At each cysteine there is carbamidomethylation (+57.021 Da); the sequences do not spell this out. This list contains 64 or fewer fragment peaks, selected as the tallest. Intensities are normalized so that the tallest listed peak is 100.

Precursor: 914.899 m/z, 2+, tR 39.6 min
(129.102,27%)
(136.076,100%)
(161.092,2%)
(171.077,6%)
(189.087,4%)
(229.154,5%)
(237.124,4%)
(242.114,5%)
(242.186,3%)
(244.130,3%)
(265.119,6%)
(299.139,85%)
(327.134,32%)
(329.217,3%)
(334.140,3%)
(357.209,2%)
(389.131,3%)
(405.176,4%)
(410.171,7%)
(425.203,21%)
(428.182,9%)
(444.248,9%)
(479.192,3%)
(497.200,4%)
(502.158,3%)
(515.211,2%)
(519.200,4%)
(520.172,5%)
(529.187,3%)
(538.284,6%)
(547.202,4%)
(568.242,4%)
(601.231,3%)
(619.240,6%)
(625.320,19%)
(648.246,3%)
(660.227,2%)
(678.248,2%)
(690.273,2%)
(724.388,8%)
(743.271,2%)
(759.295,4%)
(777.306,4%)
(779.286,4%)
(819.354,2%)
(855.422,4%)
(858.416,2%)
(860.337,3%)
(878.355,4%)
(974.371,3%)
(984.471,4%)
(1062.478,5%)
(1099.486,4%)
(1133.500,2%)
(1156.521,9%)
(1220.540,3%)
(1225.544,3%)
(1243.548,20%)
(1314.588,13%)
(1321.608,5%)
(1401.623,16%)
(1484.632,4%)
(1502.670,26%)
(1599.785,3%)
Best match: YYTSASGDEMVSLKDY
Confidence in the match: confident
Modified residues: none
Formula: C80H117N17O30S
Calculated monoisotopic mass: 1827.7873 Da
Matched intensity: 77%
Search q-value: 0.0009
Source protein: Heat shock protein HSP 90-alpha (HSP90AA1, P07900)
Protein positions: 465-480
Species: Homo sapiens
Neutral mass: 1827.783 Da
Residues the ladder does not order: K14-Y16
Peak identities: {"425.203": "y3", "538.284": "y4", "625.320": "y5", "724.388": "y6", "855.422": "y7", "984.471": "y8", "1099.486": "y9", "1156.521": "y10", "1243.548": "y11", "1314.588": "y12", "1401.623": "y13", "1502.670": "y14", "327.134": "b2", "428.182": "b3", "515.211": "b4", "974.371": "b9", "1225.544": "y11-H2O", "410.171": "b3-H2O", "497.200": "b4-H2O", "568.242": "b5-H2O", "299.139": "a2", "161.092": "int. TS-CO", "171.077": "int. TS-H2O", "189.087": "int. TS", "237.124": "int. YT-CO", "242.186": "int. LK", "244.130": "int. KD", "265.119": "int. YT", "329.217": "int. SLK", "389.131": "int. SGDE", "444.248": "int. SLKD", "136.076": "imm(Y)"}

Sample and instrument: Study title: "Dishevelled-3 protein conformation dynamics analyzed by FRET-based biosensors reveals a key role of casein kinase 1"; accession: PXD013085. The sample material stems from Homo sapiens. Experimental condition: strain: HEK293; material: immunoprecipitated FLAG-DVL3 gel band from cells; genotype: FLAG-DVL3 overexpression; extract: in-gel trypsin/chymotrypsin digest, unenriched; method: nanoLC-MS/MS DDA HCD, 65 min gradient. Protein digestion was performed with trypsin. Tandem mass spectra were obtained by HCD.